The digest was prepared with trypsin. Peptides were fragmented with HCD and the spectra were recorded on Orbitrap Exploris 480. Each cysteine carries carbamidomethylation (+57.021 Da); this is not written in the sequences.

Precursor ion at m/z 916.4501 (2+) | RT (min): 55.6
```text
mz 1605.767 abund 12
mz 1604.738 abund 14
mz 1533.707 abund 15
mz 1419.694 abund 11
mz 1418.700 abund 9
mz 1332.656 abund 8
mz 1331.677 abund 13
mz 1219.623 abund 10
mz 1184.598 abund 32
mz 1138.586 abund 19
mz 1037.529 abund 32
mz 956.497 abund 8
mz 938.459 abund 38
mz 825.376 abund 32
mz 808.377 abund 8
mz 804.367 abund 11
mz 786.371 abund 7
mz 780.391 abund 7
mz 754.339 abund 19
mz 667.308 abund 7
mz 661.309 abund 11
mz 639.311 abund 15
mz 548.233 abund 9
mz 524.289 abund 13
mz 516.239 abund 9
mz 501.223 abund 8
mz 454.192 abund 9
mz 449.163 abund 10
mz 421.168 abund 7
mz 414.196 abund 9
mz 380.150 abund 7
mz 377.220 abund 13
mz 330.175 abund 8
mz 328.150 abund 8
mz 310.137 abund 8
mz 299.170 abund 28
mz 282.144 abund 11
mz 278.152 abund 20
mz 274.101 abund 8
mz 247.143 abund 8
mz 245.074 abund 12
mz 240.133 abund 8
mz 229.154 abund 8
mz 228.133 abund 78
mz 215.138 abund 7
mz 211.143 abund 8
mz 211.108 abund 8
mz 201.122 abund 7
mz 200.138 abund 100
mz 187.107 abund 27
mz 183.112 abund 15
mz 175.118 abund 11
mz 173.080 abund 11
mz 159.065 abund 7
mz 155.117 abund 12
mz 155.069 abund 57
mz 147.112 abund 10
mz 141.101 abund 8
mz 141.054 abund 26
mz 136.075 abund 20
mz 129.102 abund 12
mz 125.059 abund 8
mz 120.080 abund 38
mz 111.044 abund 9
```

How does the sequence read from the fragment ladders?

With a charge of 2+, the precursor at m/z 916.4501 amounts to 1830.886 Da as a neutral molecule.

The y series goes from the C-terminus, and its starting value is water plus a proton (19.018):
y1 147.112: +128.094 = K
y2 278.152: +131.040 = M
y3 377.220: +99.068 = V
y4 524.289: +147.069 = F
y5 639.311: +115.022 = D
y6 754.339: +115.028 = D
y7 825.376: +71.037 = A
y8 938.459: +113.083 = L/I
y9 1037.529: +99.070 = V
y10 1184.598: +147.069 = F
y12 1418.700: +234.102 = a gap consistent with A + Y, or F + S, or H + P
y13 1533.707: +115.007 = D
Difference between MH+ and the last y ion: 298.19 = a gap, left open

Beginning at a proton (1.007), read the b ions from the N-terminus:
b2 228.133: +227.126 = a gap consistent with A + R, or L/I + N, or Q + V
b3 299.170: +71.037 = A
b4 414.196: +115.026 = D
b5 501.223: +87.027 = S

The complement of y 1184.598 lies 147.08 from b 501.223: F

Reading, N- to C-terminus: [gap 227.126]ADSFFVLADDFVMK (unresolved stretches are given as masses). L is written for L/I.

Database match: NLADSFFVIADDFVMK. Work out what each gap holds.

The gap of 227.126 is NL, calculated 227.127.
The peptide's calculated mass is 1830.886 Da.

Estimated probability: 99%
Assignments:
147.112	y1+
278.152	y2+
377.220	y3+
524.289	y4+
639.311	y5+
754.339	y6+
825.376	y7+
938.459	y8+
1037.529	y9+
1184.598	y10+
1418.700	y12+
1533.707	y13+
228.133	b2+
299.170	b3+
414.196	b4+
501.223	b5+
129.102	y1-H2O+
211.108	b2-NH3+
282.144	b3-NH3+
200.138	a2+
247.143	int FV
274.101	int ADS
421.168	int ADSF
449.163	int ADDF
120.080	immonium F
1419.694	y12+ 13C